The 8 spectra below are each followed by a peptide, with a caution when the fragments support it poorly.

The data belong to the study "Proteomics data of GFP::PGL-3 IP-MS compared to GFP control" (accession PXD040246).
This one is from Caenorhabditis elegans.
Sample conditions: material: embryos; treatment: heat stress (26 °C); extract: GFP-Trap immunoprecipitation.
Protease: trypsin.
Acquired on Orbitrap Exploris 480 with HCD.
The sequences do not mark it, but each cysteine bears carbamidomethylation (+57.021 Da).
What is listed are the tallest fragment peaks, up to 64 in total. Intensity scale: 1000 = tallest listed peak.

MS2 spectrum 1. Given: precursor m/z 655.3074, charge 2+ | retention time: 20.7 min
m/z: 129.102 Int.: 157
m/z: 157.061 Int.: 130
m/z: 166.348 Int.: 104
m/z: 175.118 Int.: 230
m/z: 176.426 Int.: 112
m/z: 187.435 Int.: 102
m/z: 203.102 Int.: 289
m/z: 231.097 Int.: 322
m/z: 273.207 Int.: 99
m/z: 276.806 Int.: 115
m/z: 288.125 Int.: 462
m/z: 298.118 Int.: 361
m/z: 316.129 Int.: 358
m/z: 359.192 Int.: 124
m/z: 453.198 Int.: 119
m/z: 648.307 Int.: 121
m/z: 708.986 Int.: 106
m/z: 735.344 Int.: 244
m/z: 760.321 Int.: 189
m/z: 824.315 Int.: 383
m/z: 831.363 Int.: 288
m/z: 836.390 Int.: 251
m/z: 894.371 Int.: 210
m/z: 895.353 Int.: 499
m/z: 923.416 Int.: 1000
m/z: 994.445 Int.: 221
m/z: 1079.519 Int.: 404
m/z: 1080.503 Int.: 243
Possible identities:
  TEGVSTSDVVCR (0.95)
Theoretical neutral mass: 1308.5980 Da
From protein: Putative choline-phosphate cytidylyltransferase (pcyt-1, P49583)
Order not fixed by the main ion series: T1-E2, G3-V4, D8-C11
Assignments:
y1 175.118
a2 203.102
b2 231.097
y5 648.307
y6 735.344
y7 836.390
y8 923.416
y10 1079.519

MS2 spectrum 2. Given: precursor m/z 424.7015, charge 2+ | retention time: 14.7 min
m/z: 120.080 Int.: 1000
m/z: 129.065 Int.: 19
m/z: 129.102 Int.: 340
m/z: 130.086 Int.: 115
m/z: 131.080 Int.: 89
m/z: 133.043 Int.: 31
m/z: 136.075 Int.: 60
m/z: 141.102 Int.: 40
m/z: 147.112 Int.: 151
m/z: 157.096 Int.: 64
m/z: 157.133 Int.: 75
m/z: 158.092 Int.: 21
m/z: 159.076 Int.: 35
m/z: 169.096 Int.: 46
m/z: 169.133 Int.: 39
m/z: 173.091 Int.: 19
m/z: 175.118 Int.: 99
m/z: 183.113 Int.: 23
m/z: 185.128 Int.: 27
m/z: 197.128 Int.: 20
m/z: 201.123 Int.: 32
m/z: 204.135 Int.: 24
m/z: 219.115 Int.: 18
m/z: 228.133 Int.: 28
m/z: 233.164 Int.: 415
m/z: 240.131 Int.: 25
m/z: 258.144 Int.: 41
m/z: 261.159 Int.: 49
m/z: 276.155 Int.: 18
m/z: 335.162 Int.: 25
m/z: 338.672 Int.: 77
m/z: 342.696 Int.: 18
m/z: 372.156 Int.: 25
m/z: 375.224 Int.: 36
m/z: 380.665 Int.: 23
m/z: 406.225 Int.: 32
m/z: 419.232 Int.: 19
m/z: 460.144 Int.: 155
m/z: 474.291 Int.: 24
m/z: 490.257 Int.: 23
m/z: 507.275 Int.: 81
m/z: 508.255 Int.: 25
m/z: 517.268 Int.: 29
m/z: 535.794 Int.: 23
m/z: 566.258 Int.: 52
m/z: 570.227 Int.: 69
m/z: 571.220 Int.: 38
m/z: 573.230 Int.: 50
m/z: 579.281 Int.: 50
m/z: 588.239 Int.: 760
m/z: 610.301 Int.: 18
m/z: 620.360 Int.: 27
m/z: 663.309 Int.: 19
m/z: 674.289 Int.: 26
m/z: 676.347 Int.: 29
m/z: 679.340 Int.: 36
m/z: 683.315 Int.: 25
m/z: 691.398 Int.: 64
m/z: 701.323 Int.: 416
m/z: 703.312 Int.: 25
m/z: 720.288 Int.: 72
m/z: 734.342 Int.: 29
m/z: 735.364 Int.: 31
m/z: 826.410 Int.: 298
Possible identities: no peptide assigned

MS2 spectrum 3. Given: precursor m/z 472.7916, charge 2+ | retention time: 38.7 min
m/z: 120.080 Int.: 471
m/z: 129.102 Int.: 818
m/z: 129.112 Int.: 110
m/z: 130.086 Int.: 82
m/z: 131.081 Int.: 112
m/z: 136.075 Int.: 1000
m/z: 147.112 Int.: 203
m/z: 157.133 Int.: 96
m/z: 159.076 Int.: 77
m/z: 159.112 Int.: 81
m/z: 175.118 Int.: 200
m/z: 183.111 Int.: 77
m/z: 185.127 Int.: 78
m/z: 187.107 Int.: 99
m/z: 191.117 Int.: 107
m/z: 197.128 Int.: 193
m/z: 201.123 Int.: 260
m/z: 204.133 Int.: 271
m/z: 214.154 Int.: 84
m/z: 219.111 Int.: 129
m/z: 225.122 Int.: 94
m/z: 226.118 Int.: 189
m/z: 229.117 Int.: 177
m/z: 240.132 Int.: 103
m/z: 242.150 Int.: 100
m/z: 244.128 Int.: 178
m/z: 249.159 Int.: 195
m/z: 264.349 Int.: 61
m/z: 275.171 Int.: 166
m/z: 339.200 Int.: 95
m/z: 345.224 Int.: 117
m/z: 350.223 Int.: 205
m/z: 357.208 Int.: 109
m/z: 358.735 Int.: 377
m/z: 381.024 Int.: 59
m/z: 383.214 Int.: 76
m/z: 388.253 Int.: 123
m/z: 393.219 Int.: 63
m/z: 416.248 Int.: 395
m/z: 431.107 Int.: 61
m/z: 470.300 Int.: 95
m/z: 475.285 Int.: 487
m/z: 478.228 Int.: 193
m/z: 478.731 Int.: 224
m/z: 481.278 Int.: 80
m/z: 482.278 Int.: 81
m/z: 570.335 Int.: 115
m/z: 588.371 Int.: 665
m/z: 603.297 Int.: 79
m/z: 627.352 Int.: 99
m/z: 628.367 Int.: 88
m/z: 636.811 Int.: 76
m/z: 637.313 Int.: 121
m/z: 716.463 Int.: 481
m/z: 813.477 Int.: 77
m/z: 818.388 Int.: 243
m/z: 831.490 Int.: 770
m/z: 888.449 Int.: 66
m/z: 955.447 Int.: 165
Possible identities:
  DLKLSQLK (0.65)
  LDKLSQLK (0.20)
Assignments for the first candidate:
y1-18 129.102
y1-17 130.086
y1 147.112
a2 201.123
b2 229.117
b3-18 339.200
y6-17^2 350.223
b3 357.208
y6^2 358.735
y3 388.253
y4 475.285
y5 588.371
y6 716.463

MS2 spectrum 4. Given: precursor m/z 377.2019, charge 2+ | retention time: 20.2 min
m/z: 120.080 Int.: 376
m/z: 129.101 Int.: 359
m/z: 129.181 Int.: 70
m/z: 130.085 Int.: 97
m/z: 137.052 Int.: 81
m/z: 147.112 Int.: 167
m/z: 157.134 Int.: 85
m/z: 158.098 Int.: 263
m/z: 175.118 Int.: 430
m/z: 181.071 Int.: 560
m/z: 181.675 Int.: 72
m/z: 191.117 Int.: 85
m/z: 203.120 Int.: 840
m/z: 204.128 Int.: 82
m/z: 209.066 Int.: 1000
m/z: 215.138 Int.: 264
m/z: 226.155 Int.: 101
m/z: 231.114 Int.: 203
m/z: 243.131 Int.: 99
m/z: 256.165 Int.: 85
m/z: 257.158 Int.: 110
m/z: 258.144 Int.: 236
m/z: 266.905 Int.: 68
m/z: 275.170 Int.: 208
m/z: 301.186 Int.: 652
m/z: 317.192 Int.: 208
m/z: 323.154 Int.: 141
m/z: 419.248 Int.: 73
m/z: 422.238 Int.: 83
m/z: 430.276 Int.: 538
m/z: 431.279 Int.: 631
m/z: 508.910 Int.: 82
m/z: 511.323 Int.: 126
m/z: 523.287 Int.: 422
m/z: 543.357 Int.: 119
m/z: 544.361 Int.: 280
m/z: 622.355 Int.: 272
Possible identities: unknown

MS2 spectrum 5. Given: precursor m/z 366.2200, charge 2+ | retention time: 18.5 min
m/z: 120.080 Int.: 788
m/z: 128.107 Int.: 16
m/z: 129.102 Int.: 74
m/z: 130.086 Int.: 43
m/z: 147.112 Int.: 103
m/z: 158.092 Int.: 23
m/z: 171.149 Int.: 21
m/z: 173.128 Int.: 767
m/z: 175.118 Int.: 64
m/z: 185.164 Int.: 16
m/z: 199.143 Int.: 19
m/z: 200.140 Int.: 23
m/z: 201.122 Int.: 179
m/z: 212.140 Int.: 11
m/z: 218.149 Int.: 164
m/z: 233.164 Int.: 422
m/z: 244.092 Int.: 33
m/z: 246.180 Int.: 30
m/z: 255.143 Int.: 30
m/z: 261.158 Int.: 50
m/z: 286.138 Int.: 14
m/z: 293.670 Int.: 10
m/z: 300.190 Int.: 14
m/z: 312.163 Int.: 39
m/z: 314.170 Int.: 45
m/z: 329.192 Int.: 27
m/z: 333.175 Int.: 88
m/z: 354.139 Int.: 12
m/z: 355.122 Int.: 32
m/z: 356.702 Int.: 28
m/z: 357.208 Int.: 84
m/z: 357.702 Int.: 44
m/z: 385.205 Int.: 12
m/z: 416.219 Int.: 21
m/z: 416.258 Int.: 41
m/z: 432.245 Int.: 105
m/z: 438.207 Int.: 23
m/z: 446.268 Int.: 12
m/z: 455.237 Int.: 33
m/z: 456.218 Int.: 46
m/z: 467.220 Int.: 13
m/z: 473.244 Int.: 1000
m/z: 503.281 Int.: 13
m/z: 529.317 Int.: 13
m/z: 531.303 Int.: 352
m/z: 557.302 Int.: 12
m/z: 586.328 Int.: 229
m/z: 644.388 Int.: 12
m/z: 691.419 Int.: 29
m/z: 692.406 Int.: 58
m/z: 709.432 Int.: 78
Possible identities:
  SLVVDAK (0.95)
Theoretical neutral mass: 730.4225 Da
From protein: tRNA (32-2'-O)-methyltransferase regulator THADA (CELE_Y92H12A.5, W6RTG0)
Order not fixed by the main ion series: none
Assignments:
y1-18 129.102
y1-17 130.086
y1 147.112
a2 173.128
y2-18 200.140
b2 201.122
y2 218.149
VDA internal 286.138
b3 300.190
VVD internal 314.170
y3 333.175
p-18^2 357.208
p-17^2 357.702
VVDA internal 385.205
y4 432.245
y6 644.388

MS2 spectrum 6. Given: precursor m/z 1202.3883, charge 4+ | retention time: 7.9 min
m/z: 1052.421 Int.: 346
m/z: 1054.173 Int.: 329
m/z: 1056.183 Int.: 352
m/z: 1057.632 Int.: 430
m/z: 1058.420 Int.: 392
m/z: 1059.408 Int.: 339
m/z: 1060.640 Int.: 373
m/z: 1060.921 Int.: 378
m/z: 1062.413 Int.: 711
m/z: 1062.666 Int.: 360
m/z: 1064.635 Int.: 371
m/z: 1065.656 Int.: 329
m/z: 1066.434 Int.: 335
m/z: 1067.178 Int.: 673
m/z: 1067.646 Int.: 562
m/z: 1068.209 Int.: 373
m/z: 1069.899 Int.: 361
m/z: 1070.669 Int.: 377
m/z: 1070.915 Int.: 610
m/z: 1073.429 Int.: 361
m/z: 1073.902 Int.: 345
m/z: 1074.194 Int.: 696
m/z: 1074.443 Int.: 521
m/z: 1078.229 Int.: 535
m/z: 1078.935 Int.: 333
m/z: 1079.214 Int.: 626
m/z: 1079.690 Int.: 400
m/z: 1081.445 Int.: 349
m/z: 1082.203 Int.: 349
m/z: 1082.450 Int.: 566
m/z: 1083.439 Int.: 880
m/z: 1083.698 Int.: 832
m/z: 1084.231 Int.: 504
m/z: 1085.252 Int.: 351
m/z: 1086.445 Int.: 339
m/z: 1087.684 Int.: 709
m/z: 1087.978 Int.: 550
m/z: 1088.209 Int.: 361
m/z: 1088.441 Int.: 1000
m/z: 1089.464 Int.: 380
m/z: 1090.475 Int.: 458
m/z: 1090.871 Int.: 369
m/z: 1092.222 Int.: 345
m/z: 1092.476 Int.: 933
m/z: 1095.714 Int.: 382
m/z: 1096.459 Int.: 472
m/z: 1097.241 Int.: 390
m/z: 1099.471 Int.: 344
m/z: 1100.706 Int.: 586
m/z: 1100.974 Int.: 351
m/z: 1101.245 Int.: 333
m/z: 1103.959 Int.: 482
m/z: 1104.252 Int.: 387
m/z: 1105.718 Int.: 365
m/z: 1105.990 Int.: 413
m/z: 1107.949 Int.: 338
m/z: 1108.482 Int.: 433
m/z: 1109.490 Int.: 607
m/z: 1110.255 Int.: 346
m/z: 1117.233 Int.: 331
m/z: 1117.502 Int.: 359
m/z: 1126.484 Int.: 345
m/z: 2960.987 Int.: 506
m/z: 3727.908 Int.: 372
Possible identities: unidentified

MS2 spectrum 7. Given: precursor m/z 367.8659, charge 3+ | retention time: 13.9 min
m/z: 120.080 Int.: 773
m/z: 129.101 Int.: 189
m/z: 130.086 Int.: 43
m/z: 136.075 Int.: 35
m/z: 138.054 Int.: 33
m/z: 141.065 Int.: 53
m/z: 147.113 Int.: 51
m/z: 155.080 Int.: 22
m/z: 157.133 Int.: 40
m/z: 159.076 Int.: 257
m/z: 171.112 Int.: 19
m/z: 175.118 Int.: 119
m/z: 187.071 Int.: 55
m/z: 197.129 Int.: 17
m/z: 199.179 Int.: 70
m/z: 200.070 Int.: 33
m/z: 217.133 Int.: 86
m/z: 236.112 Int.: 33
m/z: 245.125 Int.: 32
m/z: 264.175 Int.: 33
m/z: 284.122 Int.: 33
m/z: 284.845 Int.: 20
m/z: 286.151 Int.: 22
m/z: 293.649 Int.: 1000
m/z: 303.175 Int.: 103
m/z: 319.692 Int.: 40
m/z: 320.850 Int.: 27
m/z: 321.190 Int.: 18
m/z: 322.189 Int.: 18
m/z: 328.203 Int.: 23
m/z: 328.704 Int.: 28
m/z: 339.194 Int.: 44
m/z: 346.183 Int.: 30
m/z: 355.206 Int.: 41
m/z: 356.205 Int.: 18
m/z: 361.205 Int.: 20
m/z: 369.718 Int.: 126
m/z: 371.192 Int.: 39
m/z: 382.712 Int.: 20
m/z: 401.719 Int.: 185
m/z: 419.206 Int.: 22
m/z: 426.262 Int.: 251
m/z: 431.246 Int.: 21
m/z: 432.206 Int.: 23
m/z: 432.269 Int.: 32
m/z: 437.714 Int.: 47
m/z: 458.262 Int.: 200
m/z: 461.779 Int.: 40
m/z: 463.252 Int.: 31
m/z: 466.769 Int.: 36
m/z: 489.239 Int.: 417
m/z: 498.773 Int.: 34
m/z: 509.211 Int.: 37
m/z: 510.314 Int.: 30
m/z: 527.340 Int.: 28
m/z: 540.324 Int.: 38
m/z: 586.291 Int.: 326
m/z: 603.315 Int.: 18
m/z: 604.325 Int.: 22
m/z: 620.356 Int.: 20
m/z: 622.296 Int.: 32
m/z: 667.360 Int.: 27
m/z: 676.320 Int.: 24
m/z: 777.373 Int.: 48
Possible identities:
  DALM[Oxidation]QPVRR (0.75)
Assignments:
a2 159.076
y1 175.118
b2 187.071
y4^2 264.175
y5-17^2 319.692
y5^2 328.203
y6-64^2 369.718
y6^2 401.719
y7-64^2 426.262
y7^2 458.262
y4-17 510.314
y4 527.340

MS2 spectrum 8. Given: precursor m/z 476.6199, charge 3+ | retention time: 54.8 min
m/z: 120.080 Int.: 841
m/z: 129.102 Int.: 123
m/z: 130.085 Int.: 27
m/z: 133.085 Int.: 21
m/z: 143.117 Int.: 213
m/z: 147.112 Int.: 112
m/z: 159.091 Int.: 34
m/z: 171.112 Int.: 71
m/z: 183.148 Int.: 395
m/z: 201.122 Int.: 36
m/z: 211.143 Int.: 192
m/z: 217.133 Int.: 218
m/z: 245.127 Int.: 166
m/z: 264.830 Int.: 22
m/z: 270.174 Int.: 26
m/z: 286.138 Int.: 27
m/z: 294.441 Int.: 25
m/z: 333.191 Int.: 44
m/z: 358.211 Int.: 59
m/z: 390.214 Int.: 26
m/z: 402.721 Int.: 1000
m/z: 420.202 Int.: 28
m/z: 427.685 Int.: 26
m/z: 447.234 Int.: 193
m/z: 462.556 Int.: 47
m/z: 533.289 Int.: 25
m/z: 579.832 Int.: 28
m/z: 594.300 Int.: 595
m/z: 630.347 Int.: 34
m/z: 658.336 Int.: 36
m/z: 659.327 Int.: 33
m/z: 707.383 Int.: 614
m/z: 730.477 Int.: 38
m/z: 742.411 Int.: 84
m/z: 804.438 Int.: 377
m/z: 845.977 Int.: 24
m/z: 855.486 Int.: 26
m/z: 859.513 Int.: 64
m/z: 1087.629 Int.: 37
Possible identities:
  GIVADIESAIALKK (0.90)
Theoretical neutral mass: 1426.8395 Da
From protein: ANK_REP_REGION domain-containing protein (CELE_F45F2.10, Q22974)
Order not fixed by the main ion series: G1-I2, D5-I6, S8-K13
Assignments:
y1-18 129.102
y1-17 130.085
a2 143.117
y1 147.112
b2 171.112
y11^2 579.832
y7 730.477
y8 859.513
y10 1087.629